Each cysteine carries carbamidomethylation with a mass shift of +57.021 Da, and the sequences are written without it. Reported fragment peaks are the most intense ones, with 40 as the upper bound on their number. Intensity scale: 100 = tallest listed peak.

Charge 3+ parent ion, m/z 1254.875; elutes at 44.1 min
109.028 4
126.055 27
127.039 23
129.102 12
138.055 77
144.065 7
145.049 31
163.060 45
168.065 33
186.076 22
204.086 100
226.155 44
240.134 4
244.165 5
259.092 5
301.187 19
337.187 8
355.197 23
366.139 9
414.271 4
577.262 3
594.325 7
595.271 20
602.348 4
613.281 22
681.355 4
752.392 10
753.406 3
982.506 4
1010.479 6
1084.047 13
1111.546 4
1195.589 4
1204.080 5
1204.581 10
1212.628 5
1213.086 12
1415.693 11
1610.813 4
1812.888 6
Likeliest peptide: EEPKEPAASAPEAQAN(+1540.53)STLGPK - 90%
Chemical formula: C152H248N28O81 | Share of listed intensity explained: 70% | Bond coverage: 7 of 21 | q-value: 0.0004 | Residues the ladder does not order: P3-E5, P6-A10, P11-N16, S17-T18, P21-K22
Marked peaks:
244.165  y2
301.187  y3
414.271  y4
602.348  y6
1212.628  y12
982.506  y20 2+
259.092  b2
613.281  b5
1010.479  b10
129.102  y1-H2O
226.155  y2-H2O
1195.589  y12-NH3
595.271  b5-H2O
138.055  ox HexNAc fragment
144.065  ox HexNAc fragment
168.065  ox HexNAc-2H2O
186.076  ox HexNAc-H2O
204.086  ox HexNAc
366.139  ox HexHexNAc
1111.546  Y0 2+
1213.086  Y1 2+
240.134  PAA internal
337.187  EPK-H2O internal
355.197  EPK internal
594.325  PKEPAA internal

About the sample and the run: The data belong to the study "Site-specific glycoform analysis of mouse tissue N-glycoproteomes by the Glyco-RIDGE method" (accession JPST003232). Sample species: Mus musculus. Sample conditions: material: pancreas. The enzyme used for digestion was trypsin. Spectra were acquired on LTQ Orbitrap Velos.